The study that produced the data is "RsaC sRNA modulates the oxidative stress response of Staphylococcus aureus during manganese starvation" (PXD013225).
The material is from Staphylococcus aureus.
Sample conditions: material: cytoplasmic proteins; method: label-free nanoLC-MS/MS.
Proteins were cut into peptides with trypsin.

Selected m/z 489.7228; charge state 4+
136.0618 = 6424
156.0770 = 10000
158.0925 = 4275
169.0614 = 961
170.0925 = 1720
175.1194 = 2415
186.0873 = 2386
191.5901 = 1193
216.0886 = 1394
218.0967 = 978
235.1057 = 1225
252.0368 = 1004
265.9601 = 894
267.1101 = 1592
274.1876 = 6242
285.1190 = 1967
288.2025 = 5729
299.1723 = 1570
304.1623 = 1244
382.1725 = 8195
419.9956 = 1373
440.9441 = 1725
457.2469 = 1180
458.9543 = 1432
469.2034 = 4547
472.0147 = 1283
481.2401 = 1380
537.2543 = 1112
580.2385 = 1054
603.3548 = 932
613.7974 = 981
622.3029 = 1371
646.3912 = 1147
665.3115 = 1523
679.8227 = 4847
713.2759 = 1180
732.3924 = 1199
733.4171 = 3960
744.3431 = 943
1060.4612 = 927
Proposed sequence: NAINKRTDQSDDESPEH (confident)
Modified residues: none; Molecular formula: C77H122N26O34; Monoisotopic mass: 1954.8617 Da; Mass error: +0.2 ppm; Share of listed intensity explained: 52%; Cleavages seen: 9 of 16; Source protein: Flotillin-like protein FloA (floA, Q99TS3); Residues: 313-329; Neutral mass: 1954.862 Da; Stretches of unproven order: N1-A2, N4-D8, Q9-D11
Ion assignments:
136.0618 = 6424 <unknown>
156.0770 = 10000 <y1>
158.0925 = 4275 <a2>
169.0614 = 961 <b2-NH3>
170.0925 = 1720 <unknown>
175.1194 = 2415 <unknown>
186.0873 = 2386 <b2>
191.5901 = 1193 <y3^2>
216.0886 = 1394 <unknown>
218.0967 = 978 <unknown>
235.1057 = 1225 <y4^2>
252.0368 = 1004 <unknown>
265.9601 = 894 <unknown>
267.1101 = 1592 <y2-H2O>
274.1876 = 6242 <unknown>
285.1190 = 1967 <y2>
288.2025 = 5729 <unknown>
299.1723 = 1570 <b3>
304.1623 = 1244 <unknown>
382.1725 = 8195 <y3>
419.9956 = 1373 <unknown>
440.9441 = 1725 <unknown>
457.2469 = 1180 <b8^2>
458.9543 = 1432 <unknown>
469.2034 = 4547 <y4>
472.0147 = 1283 <unknown>
481.2401 = 1380 <unknown>
537.2543 = 1112 <unknown>
580.2385 = 1054 <y5-H2O>
603.3548 = 932 <unknown>
613.7974 = 981 <b11-NH3^2>
622.3029 = 1371 <b11^2>
646.3912 = 1147 <unknown>
665.3115 = 1523 <unknown>
679.8227 = 4847 <b12^2>
713.2759 = 1180 <y6>
732.3924 = 1199 <unknown>
733.4171 = 3960 <unknown>
744.3431 = 943 <b13^2>
1060.4612 = 927 <unknown>